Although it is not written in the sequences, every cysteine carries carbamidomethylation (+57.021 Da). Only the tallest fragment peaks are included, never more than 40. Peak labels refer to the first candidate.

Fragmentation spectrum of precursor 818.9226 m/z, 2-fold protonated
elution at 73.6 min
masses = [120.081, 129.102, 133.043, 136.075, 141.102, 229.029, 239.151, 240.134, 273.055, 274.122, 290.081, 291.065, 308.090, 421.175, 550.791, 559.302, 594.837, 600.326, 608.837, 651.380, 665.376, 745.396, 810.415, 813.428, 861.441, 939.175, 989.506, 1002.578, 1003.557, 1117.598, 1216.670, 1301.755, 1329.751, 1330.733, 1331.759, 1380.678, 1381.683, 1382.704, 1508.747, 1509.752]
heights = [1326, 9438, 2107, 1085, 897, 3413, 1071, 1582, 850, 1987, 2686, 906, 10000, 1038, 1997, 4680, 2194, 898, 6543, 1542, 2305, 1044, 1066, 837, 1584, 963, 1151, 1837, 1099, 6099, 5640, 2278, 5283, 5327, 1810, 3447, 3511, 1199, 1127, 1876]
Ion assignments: y2 at 308.09 | y3 at 421.18 | y11 at 1380.68 | y12 at 1508.75 | b8 at 1002.58 | b9 at 1117.60 | b9++ at 559.30 | b10 at 1216.67 | b10++ at 608.84 | b11 at 1329.75 | b11++ at 665.38 | b12++ at 745.40 | y2-H2O at 290.08 | b2-H2O at 239.15 | b2-NH3 at 240.13 | b9-NH3++ at 550.79 | b10-NH3++ at 600.33 | a11 at 1301.76 | precursor-NH3++ at 810.42 | internal IC at 274.12 | imm. F at 120.08 | imm. C(cam) at 133.04 | y11 isotope at 1381.68 | y12 isotope at 1509.75
Best hit: KQTFERLVDVICE 0.99
PTMs: only the fixed ones; Chemical formula: C71H117N19O23S; Monoisotopic mass: 1635.8290 Da; Mass error: +1.0 ppm; Matched intensity: 68%; Cleavages seen: 7 of 12; From protein: Ras-related protein Rab-3A (RAB3A, P20336); Species: Homo sapiens; Precursor neutral mass: 1635.831 Da

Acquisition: Sample origin: Homo sapiens. Sample details: material: frontal cortex; clinical group: Alzheimer's disease. Enzymatic digestion was performed using Lys-N. The fragmentation method was HCD, and the measurements were made on Orbitrap Eclipse.